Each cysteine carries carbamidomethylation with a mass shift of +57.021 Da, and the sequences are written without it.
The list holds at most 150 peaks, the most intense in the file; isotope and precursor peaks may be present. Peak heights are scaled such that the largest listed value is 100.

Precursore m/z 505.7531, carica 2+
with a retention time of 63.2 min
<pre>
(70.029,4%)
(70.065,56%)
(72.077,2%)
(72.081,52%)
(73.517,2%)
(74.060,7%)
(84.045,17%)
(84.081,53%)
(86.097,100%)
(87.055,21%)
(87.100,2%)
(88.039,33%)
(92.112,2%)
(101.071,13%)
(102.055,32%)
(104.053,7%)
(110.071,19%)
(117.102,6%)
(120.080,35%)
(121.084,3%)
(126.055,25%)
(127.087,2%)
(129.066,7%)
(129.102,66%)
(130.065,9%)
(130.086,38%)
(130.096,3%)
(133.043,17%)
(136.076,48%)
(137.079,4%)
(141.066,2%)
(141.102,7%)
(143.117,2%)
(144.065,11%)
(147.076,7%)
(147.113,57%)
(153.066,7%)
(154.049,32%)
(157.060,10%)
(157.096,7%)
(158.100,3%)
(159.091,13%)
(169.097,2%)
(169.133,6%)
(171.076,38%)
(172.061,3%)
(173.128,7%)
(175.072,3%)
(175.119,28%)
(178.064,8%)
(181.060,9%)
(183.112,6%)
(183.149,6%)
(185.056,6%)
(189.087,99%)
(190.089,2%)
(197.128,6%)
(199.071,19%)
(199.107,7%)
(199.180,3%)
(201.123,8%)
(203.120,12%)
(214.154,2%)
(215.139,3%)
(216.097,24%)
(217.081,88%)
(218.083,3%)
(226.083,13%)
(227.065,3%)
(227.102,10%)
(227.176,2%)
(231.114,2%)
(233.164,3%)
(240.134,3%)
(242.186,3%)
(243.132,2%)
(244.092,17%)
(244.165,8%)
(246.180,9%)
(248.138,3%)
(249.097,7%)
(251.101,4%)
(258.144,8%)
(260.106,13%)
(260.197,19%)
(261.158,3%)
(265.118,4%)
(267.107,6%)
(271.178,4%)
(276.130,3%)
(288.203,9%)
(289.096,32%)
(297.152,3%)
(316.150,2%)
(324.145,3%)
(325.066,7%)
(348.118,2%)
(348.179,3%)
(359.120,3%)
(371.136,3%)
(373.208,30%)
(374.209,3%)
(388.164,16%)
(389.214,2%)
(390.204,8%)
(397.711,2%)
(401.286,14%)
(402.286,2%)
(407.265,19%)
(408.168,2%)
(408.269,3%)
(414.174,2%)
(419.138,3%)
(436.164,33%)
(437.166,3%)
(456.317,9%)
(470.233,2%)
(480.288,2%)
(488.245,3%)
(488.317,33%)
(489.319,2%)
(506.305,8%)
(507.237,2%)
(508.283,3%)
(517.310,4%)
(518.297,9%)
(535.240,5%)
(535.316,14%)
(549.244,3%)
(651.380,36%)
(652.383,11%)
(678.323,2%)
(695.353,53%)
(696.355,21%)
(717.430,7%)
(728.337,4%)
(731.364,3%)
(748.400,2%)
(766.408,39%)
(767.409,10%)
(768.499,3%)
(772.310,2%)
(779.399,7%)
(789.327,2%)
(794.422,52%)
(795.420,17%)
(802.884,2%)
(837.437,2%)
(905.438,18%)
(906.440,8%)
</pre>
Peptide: SEVCQFLK
P(correct): 99%
Mods: only the fixed ones | Molecular formula: C44H71N11O14S | Monoisotopic mass: 1009.4903 Da | Neutral mass: 1009.492 Da | Stretches of unproven order: S1-E2, C4-Q5
Annotation: 72.08 immonium V, 84.05 immonium E-H2O, 84.08 immonium K-NH3, 86.10 immonium L/I, 87.10 immonium L/I iso1, 101.07 immonium Q, 102.06 immonium E, 120.08 immonium F, 121.08 immonium F iso1, 129.10 y1-H2O+, 130.09 y1-NH3+, 133.04 immonium C(cam), 147.11 y1+, 189.09 a2+, 190.09 a2+ iso1, 199.07 b2-H2O+, 217.08 b2+, 218.08 b2+ iso1, 242.19 y2-H2O+, 260.20 y2+, 316.15 b3+, 348.18 y5++, 388.16 internal VCQ, 397.71 y6++, 407.27 y3+, 408.27 y3+ iso1, 436.16 internal CQF, 437.17 internal CQF iso1, 517.31 y4-H2O+, 518.30 y4-NH3+, 549.24 internal CQFL, 678.32 y5-NH3+, 695.35 y5+, 696.36 y5+ iso1, 794.42 y6+, 795.42 y6+ iso1

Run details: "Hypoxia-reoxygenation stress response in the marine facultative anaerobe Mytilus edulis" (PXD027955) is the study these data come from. The sample is from Mytilus edulis. Experimental condition: material: digestive gland mitochondria; extract: phosphoprotein enrichment; treatment: normoxic control. For digestion, trypsin was used. The mass spectrometer used for acquisition was Q Exactive.